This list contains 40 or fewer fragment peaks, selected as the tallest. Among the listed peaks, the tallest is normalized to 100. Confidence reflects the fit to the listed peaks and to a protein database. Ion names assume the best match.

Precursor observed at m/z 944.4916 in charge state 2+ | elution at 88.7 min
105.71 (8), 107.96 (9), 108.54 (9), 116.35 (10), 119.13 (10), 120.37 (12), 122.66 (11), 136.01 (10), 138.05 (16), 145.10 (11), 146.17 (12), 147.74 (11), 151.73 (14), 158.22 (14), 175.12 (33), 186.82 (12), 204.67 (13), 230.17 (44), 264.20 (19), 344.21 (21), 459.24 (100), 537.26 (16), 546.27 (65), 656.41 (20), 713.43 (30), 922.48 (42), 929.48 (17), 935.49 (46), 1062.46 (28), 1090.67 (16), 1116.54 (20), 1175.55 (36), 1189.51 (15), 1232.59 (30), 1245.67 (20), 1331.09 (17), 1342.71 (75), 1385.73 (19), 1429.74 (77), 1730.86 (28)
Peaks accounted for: 175.12 (y1+); 230.17 (whole tag); 344.21 (b1+); 459.24 (b2+); 546.27 (b3+); 656.41 (y6+); 713.43 (y7+); 935.49 (prec-H2O++); 1062.46 (b8+); 1175.55 (b9+); 1232.59 (b10+); 1245.67 (y12+); 1342.71 (y13+); 1429.74 (y14+)
Assignment: [TMT6plex]-NDSPC[Carbamidomethyl]GTTIGPILASR
Estimated probability: 99%
Calculated mass: 1886.9723 Da; Precursor mass error: -1.9 ppm; Intensity explained: 61%; Protein: Aspartyl aminopeptidase (DNPEP, A0ABI7XXC0); Residues: 427-442; Neutral mass: 1886.969 Da; Residues the ladder does not order: C5-T8, P11-S15

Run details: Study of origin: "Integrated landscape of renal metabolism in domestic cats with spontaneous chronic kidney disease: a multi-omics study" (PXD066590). The material is from Felis catus. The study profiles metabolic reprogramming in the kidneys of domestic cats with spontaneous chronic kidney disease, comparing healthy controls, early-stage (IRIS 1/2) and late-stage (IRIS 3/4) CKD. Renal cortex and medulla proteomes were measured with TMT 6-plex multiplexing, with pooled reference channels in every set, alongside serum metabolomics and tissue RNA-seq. Experimental condition: material: kidney cortex. Protein digestion was performed with trypsin. The data come from Orbitrap Fusion Lumos.